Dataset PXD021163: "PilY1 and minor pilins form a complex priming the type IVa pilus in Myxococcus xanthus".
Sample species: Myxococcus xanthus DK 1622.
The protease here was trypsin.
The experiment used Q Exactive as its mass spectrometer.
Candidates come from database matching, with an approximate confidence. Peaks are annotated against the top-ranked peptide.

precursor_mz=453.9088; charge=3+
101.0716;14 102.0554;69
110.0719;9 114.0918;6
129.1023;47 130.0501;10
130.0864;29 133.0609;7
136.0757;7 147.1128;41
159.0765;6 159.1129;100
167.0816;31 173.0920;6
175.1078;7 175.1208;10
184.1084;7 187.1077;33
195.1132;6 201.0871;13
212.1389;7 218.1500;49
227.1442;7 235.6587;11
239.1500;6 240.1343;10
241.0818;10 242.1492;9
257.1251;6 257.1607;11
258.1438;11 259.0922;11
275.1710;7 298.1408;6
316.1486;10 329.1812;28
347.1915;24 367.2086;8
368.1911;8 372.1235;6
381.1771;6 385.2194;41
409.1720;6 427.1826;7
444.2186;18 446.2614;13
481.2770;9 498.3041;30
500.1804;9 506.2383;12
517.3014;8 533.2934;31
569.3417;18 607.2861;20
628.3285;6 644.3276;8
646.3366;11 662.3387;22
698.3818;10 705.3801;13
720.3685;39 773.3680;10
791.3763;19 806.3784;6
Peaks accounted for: y1 +K at 147.11, y2 +A at 218.15, y3 +E at 347.19, y4 +V at 446.26, y5 +S at 533.29, y6 +E at 662.34, y7 +E at 791.38, b2 +KQ at 257.16, b3 +Q at 385.22, b4 +L at 498.30, b5 +A at 569.34, b6 +E at 698.38, y1-18 at 129.10, y1-17 at 130.09, y3-18 at 329.18, y5-18^2+ at 258.14, y6-18 at 644.33, y7-18 at 773.37, b2-18 at 239.15, b2-17 at 240.13, b3-18 at 367.21, b3-17 at 368.19, b3-18^2+ at 184.11, b4-17 at 481.28, int. SV-28 at 159.11, int. AE-28 at 173.09, int. SV at 187.11, int. AE at 201.09, int. EE-18 at 241.08, int. QL at 242.15, int. QQ at 257.13, int. EE at 259.09, int. ESV-18 at 298.14, int. ESV at 316.15, Imm-Q at 101.07, Imm-E at 102.06
Likeliest peptide: KQQLAEESVEAK
Estimated confidence: secure, 99%
Also possible: none in contention
PTMs: none
Calculated monoisotopic mass: 1358.7042 Da
Explained intensity: 72%
Cleavages seen: 10 of 11
From protein: Nucleoid-associated protein MXAN_1931 (MXAN_1931, Q1DAZ8)
Species: Myxococcus xanthus
Precursor neutral mass: 1358.705 Da